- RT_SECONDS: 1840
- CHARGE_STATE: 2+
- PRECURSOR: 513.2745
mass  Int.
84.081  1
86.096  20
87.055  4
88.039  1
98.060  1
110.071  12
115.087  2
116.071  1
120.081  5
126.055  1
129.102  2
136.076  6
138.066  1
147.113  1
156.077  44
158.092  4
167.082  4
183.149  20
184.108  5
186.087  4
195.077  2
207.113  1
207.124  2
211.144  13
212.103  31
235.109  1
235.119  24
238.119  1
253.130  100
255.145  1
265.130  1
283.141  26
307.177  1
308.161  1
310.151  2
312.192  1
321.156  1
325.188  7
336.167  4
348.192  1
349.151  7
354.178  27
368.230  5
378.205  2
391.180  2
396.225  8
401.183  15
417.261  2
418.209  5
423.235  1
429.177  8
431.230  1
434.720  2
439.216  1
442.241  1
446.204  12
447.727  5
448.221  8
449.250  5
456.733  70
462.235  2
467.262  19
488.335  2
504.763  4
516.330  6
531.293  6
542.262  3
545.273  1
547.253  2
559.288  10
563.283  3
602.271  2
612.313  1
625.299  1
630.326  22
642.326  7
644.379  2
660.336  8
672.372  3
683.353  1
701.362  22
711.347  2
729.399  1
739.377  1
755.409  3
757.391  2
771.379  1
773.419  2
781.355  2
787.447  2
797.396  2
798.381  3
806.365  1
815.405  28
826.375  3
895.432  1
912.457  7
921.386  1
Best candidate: LPNAYITPH
Reliability: very strong
Modifications: none
Chemical formula: C48H72N12O13
Error: +0.3 ppm
Matched intensity: 85%
Backbone bonds with an ion: 8 of 8
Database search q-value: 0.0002
Measured neutral mass: 1024.534 Da
Cleavage: one end was not made by the enzyme
Residues whose order the peaks leave open: none
Fragment annotation: 86.096 [immonium L/I] | 87.055 [immonium N] | 110.071 [immonium H] | 136.076 [immonium Y] | 138.066 [y1-H2O] | 156.077 [y1] | 158.092 [int NA-CO] | 183.149 [a2] | 184.108 [int PN-CO] | 186.087 [int NA] | 207.113 [int AY-CO] | 211.144 [b2] | 212.103 [int PN] | 235.109 [int AY] | 235.119 [y2-H2O] | 253.130 [y2] | 283.141 [int PNA] | 307.177 [b3-H2O] | 308.161 [b3-NH3] | 312.192 [int ITP] | 325.188 [b3] | 336.167 [y3-H2O] | 348.192 [int AYI] | 349.151 [int NAY] | 354.178 [y3] | 368.230 [a4] | 378.205 [int YIT] | 396.225 [b4] | 446.204 [int PNAY] | 447.727 [y8-H2O(2+)] | 448.221 [y8-NH3(2+)] | 449.250 [y4-H2O] | 456.733 [y8(2+)] | 462.235 [int NAYI] | 467.262 [y4] | 504.763 [parent-NH3(2+)] | 531.293 [a5] | 542.262 [b5-NH3] | 559.288 [b5] | 612.313 [y5-H2O] | 630.326 [y5] | 644.379 [a6] | 660.336 [int PNAYIT] | 672.372 [b6] | 683.353 [y6-H2O] | 701.362 [y6] | 755.409 [b7-H2O] | 773.419 [b7] | 797.396 [y7-H2O] | 798.381 [y7-NH3] | 815.405 [y7] | 895.432 [y8-NH3] | 912.457 [y8]

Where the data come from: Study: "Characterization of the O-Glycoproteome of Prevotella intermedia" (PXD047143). The sample was obtained from Prevotella intermedia ATCC 25611 = DSM 20706. Experimental condition: strain: ATCC 25611. Protease for the digest: trypsin. The experiment used Orbitrap Fusion Lumos as its mass spectrometer.